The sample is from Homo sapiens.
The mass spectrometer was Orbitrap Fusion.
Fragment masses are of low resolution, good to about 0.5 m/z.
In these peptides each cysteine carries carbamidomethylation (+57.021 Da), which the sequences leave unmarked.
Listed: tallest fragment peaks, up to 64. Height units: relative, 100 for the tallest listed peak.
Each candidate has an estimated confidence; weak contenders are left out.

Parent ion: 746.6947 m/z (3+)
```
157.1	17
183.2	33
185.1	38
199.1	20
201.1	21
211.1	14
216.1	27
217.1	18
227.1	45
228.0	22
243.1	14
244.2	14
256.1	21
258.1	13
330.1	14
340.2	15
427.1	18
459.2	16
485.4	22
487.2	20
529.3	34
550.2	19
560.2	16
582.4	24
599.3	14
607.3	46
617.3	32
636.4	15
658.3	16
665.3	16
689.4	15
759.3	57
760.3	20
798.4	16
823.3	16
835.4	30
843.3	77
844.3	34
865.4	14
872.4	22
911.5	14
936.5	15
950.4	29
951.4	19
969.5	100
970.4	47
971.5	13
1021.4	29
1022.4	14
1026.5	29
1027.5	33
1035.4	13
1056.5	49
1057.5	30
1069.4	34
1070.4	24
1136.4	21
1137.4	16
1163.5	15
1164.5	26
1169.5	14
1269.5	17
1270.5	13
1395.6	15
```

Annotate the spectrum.
185.1 → y1 +R[Label:13C(6)15N(4)]
256.1 → y2 +A
529.3 → y5 +GSE
658.3 → y6 +E
759.3 → y7 +T
872.4 → y8 +I
969.5 → y9 +P
485.4 → y9²⁺
1056.5 → y10 +S
1169.5 → y11 +L
1395.6 → y13 +PE
560.2 → b7
617.3 → b8 +G
843.3 → b10 +PE
1069.4 → b12 +PE
1269.5 → b14 +LS
1027.5 → b22²⁺
689.4 → y13-H2O²⁺
936.5 → y19-H2O²⁺
599.3 → b8-H2O
1164.5 → b13-H2O
760.3 → y7 isotope
844.3 → b10 isotope
970.4 → y9 isotope
1057.5 → y10 isotope
1070.4 → b12 isotope
1270.5 → b14 isotope

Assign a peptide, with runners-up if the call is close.
HGGPGPGGPEPELSPITEGSEAR[Label:13C(6)15N(4)] (0.99)

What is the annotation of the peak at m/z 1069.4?
The signal at m/z 1069.4 corresponds to b12, namely the first 12 residues (HGGPGPGGPEPE), charge 1+.